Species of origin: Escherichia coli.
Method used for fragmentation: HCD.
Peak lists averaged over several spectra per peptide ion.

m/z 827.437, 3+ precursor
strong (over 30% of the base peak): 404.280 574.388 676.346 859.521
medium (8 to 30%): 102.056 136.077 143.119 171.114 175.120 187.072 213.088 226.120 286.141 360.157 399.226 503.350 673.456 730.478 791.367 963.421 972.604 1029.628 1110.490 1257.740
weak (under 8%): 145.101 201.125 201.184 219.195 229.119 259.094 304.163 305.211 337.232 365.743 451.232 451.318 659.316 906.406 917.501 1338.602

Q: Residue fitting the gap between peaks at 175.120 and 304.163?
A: It works out to 129.043, which fits glutamate (E) (residue mass 129.043).

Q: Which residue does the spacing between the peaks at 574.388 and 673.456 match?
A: The gap equals 99.068 and corresponds to valine (V), which has a residue mass of 99.068.

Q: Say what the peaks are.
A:
175.120  y(1)+ +R
304.163  y(2)+ +E
451.232  y(3)+ +F
226.120  y(3)++
676.346  y(5)+ +PQ
791.367  y(6)+ +D
906.406  y(7)+ +D
963.421  y(8)+ +G
1110.490  y(9)+ +F
1338.602  y(11)+ +DL
404.280  b(1)+ +(+304.21)-V
503.350  b(2)+ +V
574.388  b(3)+ +A
673.456  b(4)+ +V
730.478  b(5)+ +G
859.521  b(6)+ +E
972.604  b(7)+ +I
1029.628  b(8)+ +G
1257.740  b(10)+ +LD
659.316  y(5)-NH3+
143.119  int VA-CO
171.114  int VA
187.072  int GE
201.125  int LD-CO
213.088  int DP
229.119  int LD
286.141  int VGE
399.226  int VGEI
102.056  imm E
305.211  intact tag

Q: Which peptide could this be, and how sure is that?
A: (+304.21)-VVAVGEIGLDLFGDDPQFER 99%

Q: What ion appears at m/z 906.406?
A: m/z 906.406 = y(7)+; the last 7 residues (DDPQFER), charge 1+.

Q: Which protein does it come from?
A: Uncharacterized metal-dependent hydrolase YjjV (yjjV, P39408), residues 92 to 111.